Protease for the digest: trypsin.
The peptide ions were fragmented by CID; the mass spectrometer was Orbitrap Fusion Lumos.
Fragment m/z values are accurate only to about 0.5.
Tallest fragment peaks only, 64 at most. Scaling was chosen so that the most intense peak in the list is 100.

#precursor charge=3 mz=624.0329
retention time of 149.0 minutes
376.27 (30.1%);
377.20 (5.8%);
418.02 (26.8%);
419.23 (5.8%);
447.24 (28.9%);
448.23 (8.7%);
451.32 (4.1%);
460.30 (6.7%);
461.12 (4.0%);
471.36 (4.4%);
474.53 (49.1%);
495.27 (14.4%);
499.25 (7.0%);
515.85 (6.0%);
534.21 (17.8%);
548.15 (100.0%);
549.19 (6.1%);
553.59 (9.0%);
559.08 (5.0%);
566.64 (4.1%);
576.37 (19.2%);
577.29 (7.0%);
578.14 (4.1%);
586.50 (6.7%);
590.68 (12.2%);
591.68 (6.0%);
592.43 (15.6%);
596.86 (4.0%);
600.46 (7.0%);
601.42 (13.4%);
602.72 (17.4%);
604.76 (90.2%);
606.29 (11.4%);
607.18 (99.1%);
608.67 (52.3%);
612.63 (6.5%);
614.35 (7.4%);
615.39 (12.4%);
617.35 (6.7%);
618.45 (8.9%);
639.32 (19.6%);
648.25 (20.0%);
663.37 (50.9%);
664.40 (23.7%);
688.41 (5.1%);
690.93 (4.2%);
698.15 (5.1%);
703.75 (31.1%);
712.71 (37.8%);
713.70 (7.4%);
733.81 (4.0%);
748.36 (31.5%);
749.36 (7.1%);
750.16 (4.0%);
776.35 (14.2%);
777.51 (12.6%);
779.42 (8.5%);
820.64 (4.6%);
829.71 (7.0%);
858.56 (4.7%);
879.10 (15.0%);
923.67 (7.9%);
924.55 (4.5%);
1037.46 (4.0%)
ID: (tmt)-AVAHPELFLSEAK(tmt)
Certainty: 99%
PTMs: a TMT 6/10/11-plex tag on the N-terminus and a TMT 6/10/11-plex tag on K13
Formula: C81[13C]8H142N18[15N]2O23
Theoretical neutral mass: 1869.0766 Da
Precursor mass error: +0.2 ppm
Explained intensity: 52%
Bonds covered: 8 of 12
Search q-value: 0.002
Observed mass: 1869.077 Da
Order not fixed by the main ion series: A1-A3, H4-E6
Peak annotations: y1 376.27, y1 13C 377.20, b6²⁺ 418.02, y2 447.24, y2 13C 448.23, b3 471.36, b7²⁺ 474.53, b8²⁺ 548.15, y3 576.37, y3 13C 577.29, b9²⁺ 604.76, b10²⁺ 648.25, y4 663.37, y4 13C 664.40, b11²⁺ 712.71, b12²⁺ 748.36, y5 or y12-H2O²⁺ 776.35, y6 923.67, y6 13C 924.55